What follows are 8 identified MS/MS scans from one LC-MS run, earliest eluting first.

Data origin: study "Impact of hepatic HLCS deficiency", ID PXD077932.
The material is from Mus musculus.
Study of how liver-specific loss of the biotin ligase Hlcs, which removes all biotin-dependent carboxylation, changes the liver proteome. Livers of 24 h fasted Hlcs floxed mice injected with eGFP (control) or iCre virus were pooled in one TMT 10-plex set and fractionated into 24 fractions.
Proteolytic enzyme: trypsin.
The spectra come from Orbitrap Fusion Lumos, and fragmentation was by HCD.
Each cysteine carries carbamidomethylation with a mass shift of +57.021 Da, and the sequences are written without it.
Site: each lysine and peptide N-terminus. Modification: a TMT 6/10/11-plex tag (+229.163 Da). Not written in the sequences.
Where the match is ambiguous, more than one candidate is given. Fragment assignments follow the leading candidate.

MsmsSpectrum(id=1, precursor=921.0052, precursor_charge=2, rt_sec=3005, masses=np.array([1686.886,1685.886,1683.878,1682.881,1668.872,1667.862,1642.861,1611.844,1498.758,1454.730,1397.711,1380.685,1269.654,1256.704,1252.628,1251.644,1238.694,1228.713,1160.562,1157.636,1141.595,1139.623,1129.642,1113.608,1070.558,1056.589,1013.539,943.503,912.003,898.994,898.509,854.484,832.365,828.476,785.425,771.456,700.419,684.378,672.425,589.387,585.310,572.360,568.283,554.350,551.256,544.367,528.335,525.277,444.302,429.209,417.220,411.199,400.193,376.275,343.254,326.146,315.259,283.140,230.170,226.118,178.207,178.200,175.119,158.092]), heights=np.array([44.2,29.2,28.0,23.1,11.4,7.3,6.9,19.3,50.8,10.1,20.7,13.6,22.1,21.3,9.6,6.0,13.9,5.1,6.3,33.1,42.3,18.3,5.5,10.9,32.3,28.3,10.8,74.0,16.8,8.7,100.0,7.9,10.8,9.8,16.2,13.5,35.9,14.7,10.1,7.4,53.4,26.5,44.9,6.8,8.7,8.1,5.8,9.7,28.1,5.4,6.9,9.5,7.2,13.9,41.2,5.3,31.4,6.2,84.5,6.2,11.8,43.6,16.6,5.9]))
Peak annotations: 158.09 -> y1-NH3, 175.12 -> y1, 226.12 -> int PAG, 230.17 -> whole tag, 283.14 -> int PAGG, 315.26 -> a1, 343.25 -> b1, 400.19 -> y4-NH3, 411.20 -> int PAGGQ, 417.22 -> y4, 429.21 -> int TQQA, 444.30 -> b2, 544.37 -> a3, 554.35 -> b3-H2O, 568.28 -> y6-NH3, 572.36 -> b3, 585.31 -> y6, 672.43 -> a4, 684.38 -> y7, 700.42 -> b4, 771.46 -> b5, 785.43 -> y8, 828.48 -> b6, 898.51 -> y9, 912.00 -> p-H2O++, 943.50 -> b7, 1013.54 -> y10, 1056.59 -> b8, 1070.56 -> y11, 1129.64 -> a9, 1139.62 -> b9-H2O, 1141.60 -> y12, 1157.64 -> b9, 1228.71 -> a10, 1238.69 -> b10-H2O, 1251.64 -> y13-H2O, 1252.63 -> y13-NH3, 1256.70 -> b10, 1269.65 -> y13, 1380.69 -> y14-NH3, 1397.71 -> y14, 1498.76 -> y15
Proposed sequence: LTQQAGDLTVPAGGQR
Estimated confidence: almost certain, 99%
Molecular formula: C75[13C]4H134N23[15N]O26; Intensity explained: 75%; Backbone bonds with an ion: 12 of 15

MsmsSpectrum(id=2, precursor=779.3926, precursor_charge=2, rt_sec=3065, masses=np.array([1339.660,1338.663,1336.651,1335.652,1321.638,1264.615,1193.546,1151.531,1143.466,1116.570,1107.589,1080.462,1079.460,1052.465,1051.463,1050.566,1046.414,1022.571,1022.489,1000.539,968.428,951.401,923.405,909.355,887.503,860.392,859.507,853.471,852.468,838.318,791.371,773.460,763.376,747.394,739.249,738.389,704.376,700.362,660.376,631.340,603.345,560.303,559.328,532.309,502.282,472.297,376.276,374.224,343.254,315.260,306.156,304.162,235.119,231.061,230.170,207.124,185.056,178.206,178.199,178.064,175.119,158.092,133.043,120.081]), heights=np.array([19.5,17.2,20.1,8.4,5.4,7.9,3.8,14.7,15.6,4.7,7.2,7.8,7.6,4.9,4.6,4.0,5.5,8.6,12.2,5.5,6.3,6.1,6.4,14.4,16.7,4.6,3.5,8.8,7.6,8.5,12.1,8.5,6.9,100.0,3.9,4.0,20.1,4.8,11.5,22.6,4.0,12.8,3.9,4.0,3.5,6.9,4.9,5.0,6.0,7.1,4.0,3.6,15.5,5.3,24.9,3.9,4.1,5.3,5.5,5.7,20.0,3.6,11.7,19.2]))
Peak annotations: 158.09 -> y1-NH3, 175.12 -> y1, 230.17 -> whole tag, 304.16 -> y2, 315.26 -> a1, 343.25 -> b1, 472.30 -> b2, 559.33 -> b3, 660.38 -> b4, 747.39 -> p-CH4SO++, 773.46 -> b5, 859.51 -> a6, 887.50 -> b6, 1022.49 -> y9-CH4SO, 1022.57 -> a7, 1050.57 -> b7, 1107.59 -> b8, 1151.53 -> y10-CH4SO
Proposed sequence: LESTLNYGM(+15.99)ER
Estimated confidence: almost certain, 99%
Molecular formula: C63[13C]4H109N16[15N]O23S; Intensity explained: 40%; Backbone bonds with an ion: 10 of 10

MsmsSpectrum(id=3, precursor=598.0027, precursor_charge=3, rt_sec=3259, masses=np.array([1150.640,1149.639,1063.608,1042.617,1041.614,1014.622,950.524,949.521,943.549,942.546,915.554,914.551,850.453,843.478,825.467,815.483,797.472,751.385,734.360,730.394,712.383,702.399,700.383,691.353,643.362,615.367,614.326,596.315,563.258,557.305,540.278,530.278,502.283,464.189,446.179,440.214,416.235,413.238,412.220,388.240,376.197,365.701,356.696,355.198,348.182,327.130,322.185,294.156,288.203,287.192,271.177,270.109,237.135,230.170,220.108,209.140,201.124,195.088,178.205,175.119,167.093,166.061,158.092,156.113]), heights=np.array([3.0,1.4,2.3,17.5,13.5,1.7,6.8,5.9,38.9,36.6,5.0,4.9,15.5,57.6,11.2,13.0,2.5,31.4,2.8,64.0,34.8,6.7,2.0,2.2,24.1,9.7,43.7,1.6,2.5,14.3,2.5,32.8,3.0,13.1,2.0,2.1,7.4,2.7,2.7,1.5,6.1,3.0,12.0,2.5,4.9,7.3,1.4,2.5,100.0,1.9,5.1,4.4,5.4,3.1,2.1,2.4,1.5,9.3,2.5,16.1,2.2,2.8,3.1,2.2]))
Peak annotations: 158.09 -> y1-NH3, 167.09 -> int HG-CO, 175.12 -> y1, 195.09 -> int HG, 201.12 -> int LS, 209.14 -> int VH-CO, 230.17 -> whole tag, 237.14 -> int VH, 270.11 -> int PGD, 271.18 -> y2-NH3, 287.19 -> b1, 288.20 -> y2, 294.16 -> int VHG, 327.13 -> int GPGD, 376.20 -> y7++, 388.24 -> a2, 416.24 -> b2, 502.28 -> a3, 530.28 -> b3, 540.28 -> y5-NH3, 557.31 -> y5, 596.32 -> y6-H2O, 614.33 -> y6, 615.37 -> a4, 643.36 -> b4, 702.40 -> a5, 712.38 -> b5-H2O, 730.39 -> b5, 734.36 -> y7-NH3, 751.39 -> y7, 815.48 -> a6, 825.47 -> b6-H2O, 843.48 -> b6, 850.45 -> y8, 914.55 -> a7, 915.55 -> a7 isotope, 942.55 -> b7, 943.55 -> b7 isotope, 949.52 -> y9, 950.52 -> y9 isotope, 1041.61 -> b8, 1042.62 -> b8 isotope, 1149.64 -> y11
Proposed sequence: GENLSLVVHGPGDIR
Estimated confidence: almost certain, 99%
Molecular formula: C75[13C]4H131N22[15N]O24; Intensity explained: 90%; Backbone bonds with an ion: 12 of 14

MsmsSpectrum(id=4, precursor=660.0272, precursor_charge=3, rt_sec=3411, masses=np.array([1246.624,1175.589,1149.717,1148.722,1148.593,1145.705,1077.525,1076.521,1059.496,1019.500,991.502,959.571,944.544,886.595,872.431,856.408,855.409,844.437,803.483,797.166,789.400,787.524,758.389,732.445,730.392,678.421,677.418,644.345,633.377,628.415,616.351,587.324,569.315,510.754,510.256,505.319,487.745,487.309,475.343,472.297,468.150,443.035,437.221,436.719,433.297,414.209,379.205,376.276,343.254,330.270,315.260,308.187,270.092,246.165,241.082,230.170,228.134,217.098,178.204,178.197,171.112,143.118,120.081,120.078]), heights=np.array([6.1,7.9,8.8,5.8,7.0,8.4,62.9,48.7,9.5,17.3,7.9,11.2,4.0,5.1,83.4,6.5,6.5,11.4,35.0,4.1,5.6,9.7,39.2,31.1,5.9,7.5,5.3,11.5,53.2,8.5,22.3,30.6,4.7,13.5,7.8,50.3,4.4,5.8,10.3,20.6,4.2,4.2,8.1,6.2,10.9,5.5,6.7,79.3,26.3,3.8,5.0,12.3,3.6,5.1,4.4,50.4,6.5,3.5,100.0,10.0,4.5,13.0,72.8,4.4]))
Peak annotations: 120.08 -> imm. F, 143.12 -> int VA-CO, 171.11 -> int VA, 228.13 -> int VQ, 230.17 -> whole tag, 308.19 -> y3-H2O++, 315.26 -> a1, 343.25 -> b1, 376.28 -> y1, 472.30 -> b2, 487.31 -> y2-H2O, 505.32 -> y2, 569.32 -> b3-H2O, 587.32 -> b3, 616.35 -> y3-NH3, 633.38 -> y3, 644.35 -> b4, 730.39 -> a5, 732.45 -> y4, 758.39 -> b5, 803.48 -> y5, 844.44 -> a6, 855.41 -> b6-NH3, 856.41 -> b6-NH3 isotope, 872.43 -> b6, 959.57 -> y7, 991.50 -> a7, 1019.50 -> b7, 1059.50 -> b8-NH3, 1076.52 -> b8, 1077.53 -> b8 isotope, 1175.59 -> b9, 1246.62 -> b10
Proposed sequence: IEDGNNFGVAVQEK
Estimated confidence: almost certain, 99%
Molecular formula: C81[13C]8H142N20[15N]2O28; Intensity explained: 74%; Backbone bonds with an ion: 13 of 13

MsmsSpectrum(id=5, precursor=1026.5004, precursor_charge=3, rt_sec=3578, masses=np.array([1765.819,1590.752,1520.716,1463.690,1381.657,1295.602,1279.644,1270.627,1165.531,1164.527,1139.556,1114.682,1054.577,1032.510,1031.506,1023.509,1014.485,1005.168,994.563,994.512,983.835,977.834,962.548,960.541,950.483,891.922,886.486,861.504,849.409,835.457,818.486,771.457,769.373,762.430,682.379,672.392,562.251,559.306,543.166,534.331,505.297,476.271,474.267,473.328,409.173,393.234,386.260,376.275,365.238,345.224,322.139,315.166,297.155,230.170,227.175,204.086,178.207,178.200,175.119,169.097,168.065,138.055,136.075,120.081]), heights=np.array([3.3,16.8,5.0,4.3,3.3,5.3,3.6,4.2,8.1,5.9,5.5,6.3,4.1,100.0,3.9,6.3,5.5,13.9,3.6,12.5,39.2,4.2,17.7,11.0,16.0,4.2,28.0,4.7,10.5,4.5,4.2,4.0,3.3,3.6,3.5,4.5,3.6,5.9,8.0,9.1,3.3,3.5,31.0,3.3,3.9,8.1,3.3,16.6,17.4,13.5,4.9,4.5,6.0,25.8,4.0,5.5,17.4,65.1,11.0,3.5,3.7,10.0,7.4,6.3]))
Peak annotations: 136.08 -> imm. Y, 175.12 -> y1, 230.17 -> whole tag, 297.16 -> int AGPA, 345.22 -> y3, 365.24 -> a1, 393.23 -> b1, 474.27 -> y4, 476.27 -> b2-CH4SO, 769.37 -> y14++, 835.46 -> b5-CH4SO, 849.41 -> y7, 891.92 -> y17++, 950.48 -> b6-CH4SO, 1005.17 -> p-CH4SO+++, 1014.49 -> b6, 1023.51 -> y20-H2O++, 1032.51 -> y20++, 1139.56 -> y22++, 1295.60 -> y11-NH3, 1463.69 -> y13-NH3, 1520.72 -> y14-NH3, 1590.75 -> y15-H2O, 1765.82 -> y17-NH3
Proposed sequence: YM(+15.99)M(+15.99)IVDPAISSAGPAGSYRPYDEGLR
Estimated confidence: highly likely, 90%
Molecular formula: C132[13C]4H210N33[15N]O43S2; Intensity explained: 48%; Backbone bonds with an ion: 9 of 25

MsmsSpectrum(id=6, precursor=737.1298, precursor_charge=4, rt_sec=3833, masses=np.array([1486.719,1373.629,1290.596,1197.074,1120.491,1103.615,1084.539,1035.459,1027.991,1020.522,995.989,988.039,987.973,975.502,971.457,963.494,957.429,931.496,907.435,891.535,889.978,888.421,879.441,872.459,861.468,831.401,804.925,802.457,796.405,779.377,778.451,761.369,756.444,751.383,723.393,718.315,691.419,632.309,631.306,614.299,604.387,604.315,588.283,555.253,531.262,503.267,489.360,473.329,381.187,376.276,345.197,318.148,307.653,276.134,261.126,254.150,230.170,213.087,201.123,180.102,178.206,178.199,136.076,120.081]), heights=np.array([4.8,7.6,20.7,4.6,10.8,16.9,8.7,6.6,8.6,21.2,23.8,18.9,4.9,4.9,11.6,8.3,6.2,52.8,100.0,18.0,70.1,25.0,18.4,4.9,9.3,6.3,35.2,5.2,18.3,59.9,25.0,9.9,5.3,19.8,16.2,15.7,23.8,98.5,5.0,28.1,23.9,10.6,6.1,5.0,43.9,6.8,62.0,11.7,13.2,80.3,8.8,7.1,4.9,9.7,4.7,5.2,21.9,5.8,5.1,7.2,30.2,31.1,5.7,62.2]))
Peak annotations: 120.08 -> imm. F, 136.08 -> imm. Y, 201.12 -> int LS, 213.09 -> int PD, 230.17 -> whole tag, 261.13 -> int LM(+15.99), 276.13 -> int FQ, 318.15 -> int LM(+15.99)G, 345.20 -> b1, 376.28 -> y1, 489.36 -> y2, 503.27 -> a3, 531.26 -> b3, 604.32 -> a4, 604.39 -> y3, 614.30 -> b4-H2O, 632.31 -> b4, 691.42 -> y4, 723.39 -> y11++, 751.38 -> a5, 761.37 -> b5-H2O, 778.45 -> y5, 779.38 -> b5, 796.41 -> y12-NH3++, 804.93 -> y12++, 861.47 -> y13++, 879.44 -> a6, 889.98 -> y14++, 891.54 -> y6, 907.44 -> b6, 931.50 -> y15-CH4SO++, 963.49 -> y15++, 1020.52 -> b7, 1027.99 -> b16++, 1084.54 -> b17++, 1103.62 -> y8
Proposed sequence: DGETFQLM(+15.99)GLYGREPDLSSDIK
Estimated confidence: almost certain, 99%
Molecular formula: C123[13C]8H207N29[15N]2O43S; Intensity explained: 77%; Backbone bonds with an ion: 17 of 21

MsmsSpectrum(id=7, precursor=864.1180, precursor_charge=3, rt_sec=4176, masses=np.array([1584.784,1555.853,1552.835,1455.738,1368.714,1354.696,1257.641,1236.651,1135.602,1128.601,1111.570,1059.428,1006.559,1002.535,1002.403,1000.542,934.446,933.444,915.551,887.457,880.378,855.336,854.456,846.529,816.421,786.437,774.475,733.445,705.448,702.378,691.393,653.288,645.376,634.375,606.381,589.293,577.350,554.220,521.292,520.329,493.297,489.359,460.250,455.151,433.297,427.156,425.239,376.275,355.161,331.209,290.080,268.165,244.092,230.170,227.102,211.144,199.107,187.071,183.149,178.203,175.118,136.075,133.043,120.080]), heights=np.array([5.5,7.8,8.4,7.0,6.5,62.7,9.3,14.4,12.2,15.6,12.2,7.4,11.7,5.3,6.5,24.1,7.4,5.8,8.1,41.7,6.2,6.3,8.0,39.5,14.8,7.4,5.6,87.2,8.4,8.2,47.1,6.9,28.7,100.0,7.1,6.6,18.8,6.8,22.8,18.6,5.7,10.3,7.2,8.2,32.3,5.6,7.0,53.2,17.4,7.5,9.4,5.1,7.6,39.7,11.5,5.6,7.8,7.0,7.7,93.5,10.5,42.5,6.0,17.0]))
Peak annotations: 133.04 -> imm. C(cam), 136.08 -> imm. Y, 175.12 -> y1, 199.11 -> int TP, 227.10 -> int PE, 230.17 -> whole tag, 290.08 -> int CE, 331.21 -> y3, 355.16 -> int PEQ, 460.25 -> y4, 493.30 -> a3, 521.29 -> b3, 589.29 -> y5, 606.38 -> a4, 634.38 -> b4, 702.38 -> y6, 705.45 -> a5, 733.45 -> b5, 816.42 -> y7, 846.53 -> b6, 887.46 -> y8, 1000.54 -> y9, 1006.56 -> b7, 1111.57 -> y10-NH3, 1128.60 -> y10, 1135.60 -> b8, 1236.65 -> b9, 1257.64 -> y11, 1354.70 -> y12, 1455.74 -> y13, 1584.78 -> y14
Proposed sequence: YGALVICETPEQIANLEEVGR
Estimated confidence: almost certain, 99%
Molecular formula: C110[13C]4H185N28[15N]O37S; Intensity explained: 58%; Backbone bonds with an ion: 17 of 20

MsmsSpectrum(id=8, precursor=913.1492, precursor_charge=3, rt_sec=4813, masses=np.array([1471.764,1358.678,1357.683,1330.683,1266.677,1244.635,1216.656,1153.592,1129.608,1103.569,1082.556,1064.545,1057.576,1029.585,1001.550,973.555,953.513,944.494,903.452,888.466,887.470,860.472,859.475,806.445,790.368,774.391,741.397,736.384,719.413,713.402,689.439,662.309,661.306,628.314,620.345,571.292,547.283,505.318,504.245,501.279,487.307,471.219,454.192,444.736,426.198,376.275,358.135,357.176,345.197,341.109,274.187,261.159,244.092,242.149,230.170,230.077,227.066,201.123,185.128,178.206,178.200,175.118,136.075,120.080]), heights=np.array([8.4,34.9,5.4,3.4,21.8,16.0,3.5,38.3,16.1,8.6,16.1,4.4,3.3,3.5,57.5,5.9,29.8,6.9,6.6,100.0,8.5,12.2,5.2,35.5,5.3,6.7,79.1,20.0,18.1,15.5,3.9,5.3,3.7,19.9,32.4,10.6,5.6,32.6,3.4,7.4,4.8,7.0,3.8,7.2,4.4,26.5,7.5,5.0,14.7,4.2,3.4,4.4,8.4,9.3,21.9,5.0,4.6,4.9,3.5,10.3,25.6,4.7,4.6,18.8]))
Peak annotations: 120.08 -> imm. F, 185.13 -> int IA, 230.08 -> int DN, 230.17 -> whole tag, 242.15 -> int LQ, 244.09 -> int QD, 261.16 -> int LF, 345.20 -> b1, 357.18 -> int LQD, 358.14 -> int QDN, 376.28 -> y1, 471.22 -> int LQDN, 487.31 -> y2-H2O, 504.25 -> int FLQD, 505.32 -> y2, 571.29 -> b3, 620.35 -> y3, 628.31 -> b4, 713.40 -> a5, 719.41 -> y4, 741.40 -> b5, 806.45 -> y5, 860.47 -> a6, 888.47 -> b6, 953.51 -> y6, 973.56 -> a7, 1001.55 -> b7, 1064.55 -> y7-H2O, 1082.56 -> y7, 1129.61 -> b8, 1153.59 -> y8, 1244.64 -> b9, 1266.68 -> y9, 1330.68 -> a10, 1358.68 -> b10, 1471.76 -> b11
Proposed sequence: DPEGLFLQDNIIAEFSVDEK
Estimated confidence: almost certain, 99%
Molecular formula: C118[13C]8H195N25[15N]2O40; Intensity explained: 80%; Backbone bonds with an ion: 18 of 19